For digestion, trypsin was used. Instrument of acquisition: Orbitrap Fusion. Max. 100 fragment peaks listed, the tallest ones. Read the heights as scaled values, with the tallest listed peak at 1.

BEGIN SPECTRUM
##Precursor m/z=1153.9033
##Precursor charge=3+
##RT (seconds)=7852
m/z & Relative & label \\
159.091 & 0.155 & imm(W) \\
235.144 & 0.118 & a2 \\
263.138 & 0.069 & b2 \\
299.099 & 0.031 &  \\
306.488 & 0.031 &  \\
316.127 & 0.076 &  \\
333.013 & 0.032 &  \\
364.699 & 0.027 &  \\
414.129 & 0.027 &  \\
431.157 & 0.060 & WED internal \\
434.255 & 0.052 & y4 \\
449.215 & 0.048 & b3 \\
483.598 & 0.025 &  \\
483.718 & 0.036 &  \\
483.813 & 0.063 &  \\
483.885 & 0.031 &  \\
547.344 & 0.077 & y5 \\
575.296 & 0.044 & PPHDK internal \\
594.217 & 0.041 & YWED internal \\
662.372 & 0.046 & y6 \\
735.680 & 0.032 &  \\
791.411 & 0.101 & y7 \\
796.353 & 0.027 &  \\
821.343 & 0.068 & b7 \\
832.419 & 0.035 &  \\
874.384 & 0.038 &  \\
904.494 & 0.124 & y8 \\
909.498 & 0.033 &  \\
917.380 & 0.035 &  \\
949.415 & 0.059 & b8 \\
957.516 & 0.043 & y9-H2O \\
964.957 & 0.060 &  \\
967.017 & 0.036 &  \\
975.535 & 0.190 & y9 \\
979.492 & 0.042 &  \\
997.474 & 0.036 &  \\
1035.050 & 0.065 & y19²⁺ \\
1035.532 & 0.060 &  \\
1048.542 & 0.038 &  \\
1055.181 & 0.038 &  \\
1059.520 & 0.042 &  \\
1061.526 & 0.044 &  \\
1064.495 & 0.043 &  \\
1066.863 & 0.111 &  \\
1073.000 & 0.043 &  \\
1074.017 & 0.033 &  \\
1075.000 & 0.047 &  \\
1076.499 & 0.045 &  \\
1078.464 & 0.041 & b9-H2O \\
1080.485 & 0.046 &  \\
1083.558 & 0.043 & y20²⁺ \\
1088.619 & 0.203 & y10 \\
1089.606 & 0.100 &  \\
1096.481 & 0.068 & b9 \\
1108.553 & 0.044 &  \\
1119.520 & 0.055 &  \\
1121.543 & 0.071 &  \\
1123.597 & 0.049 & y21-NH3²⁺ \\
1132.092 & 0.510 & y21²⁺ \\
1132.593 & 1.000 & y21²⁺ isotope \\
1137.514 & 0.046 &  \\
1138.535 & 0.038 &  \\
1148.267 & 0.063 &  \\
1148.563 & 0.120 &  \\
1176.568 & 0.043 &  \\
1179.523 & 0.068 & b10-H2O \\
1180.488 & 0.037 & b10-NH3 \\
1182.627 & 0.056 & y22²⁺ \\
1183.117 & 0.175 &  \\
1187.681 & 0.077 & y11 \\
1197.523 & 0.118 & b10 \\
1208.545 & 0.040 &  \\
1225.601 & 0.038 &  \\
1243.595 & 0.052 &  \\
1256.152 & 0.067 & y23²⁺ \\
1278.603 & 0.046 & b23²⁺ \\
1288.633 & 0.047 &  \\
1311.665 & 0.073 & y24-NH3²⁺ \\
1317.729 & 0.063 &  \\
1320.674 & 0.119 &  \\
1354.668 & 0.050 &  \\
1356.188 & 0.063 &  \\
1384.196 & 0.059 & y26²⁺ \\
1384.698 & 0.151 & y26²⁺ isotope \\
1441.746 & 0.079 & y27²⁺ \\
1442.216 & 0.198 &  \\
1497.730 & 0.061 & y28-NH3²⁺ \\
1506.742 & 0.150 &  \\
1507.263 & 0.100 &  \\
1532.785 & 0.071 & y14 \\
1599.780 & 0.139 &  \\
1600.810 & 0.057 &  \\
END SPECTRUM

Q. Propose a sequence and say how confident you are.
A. VYWEDGAQFTPPHDKGVTDEVLAIEDLSTVK
Match probability: 0.99

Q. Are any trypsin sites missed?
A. Cleavage did not occur after K15; the total is 1.